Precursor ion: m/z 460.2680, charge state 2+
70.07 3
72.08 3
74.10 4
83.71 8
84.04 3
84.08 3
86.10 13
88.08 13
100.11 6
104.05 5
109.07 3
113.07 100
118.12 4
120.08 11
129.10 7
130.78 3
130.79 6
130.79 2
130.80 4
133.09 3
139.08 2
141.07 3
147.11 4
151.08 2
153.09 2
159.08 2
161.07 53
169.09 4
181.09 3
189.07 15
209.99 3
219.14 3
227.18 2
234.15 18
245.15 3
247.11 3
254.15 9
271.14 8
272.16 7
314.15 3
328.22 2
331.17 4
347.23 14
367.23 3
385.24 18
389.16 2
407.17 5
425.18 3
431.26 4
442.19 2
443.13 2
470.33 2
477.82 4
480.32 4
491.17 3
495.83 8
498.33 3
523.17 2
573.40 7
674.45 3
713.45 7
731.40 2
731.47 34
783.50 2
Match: GMGTLLISK
Conf.: more likely than not, 70%
Runners-up: GMGTLLLSK [less likely, 25%]
The sequence fits with Ile and with Leu.
Matched peaks for the first candidate:
  147.11 y1
  234.15 y2
  347.23 y3
  573.40 y5
  674.45 y6
  731.47 y7
  189.07 b2
  129.10 y1-H2O
  713.45 y7-H2O
  161.07 a2
  254.15 int GTL-H2O
  272.16 int GTL
  328.22 int TLL
  385.24 int GTLL
  84.08 K-NH3 immonium
  86.10 L/I immonium
  104.05 M immonium

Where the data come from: The sample was sourced from Homo sapiens. Protease: none. Measured on Q Exactive HF.